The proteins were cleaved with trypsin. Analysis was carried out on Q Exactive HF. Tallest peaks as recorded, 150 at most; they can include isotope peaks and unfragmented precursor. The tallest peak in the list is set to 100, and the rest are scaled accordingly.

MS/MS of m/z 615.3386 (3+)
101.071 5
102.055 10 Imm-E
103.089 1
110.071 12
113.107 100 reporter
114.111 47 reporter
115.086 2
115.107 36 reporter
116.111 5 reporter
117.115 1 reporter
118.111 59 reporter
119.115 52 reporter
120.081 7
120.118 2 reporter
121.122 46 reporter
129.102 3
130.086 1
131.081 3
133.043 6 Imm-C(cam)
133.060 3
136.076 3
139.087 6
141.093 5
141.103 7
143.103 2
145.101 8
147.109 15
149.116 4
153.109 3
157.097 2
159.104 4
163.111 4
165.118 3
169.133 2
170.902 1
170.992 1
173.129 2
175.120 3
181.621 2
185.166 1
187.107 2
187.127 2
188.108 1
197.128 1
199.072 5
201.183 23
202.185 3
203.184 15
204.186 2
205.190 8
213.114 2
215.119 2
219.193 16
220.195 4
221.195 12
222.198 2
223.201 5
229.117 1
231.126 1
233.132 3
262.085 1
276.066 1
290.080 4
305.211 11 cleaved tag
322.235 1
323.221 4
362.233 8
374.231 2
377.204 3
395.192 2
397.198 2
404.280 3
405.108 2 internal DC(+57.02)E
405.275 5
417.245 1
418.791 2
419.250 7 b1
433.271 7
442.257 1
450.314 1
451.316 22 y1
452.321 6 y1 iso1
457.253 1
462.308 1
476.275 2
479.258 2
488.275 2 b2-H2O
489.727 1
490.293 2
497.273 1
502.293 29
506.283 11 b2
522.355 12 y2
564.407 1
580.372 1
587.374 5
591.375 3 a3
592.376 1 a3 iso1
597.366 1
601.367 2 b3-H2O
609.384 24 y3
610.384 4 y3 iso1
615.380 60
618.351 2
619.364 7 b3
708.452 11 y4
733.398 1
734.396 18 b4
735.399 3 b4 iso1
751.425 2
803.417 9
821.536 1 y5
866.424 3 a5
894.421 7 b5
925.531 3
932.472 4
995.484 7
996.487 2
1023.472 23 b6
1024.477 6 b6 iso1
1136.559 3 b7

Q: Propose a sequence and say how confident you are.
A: (+304.21)-NSLDC(+57.02)EIVSAK(+304.21) (prob. 99%)

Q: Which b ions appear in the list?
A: b1, b2, b3, b4, b5, b6 and b7.

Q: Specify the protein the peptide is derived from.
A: Adenylyl cyclase-associated protein (CAP1, A0A452FHV8), residues 420 to 430 (other genes whose proteins hold it: 1).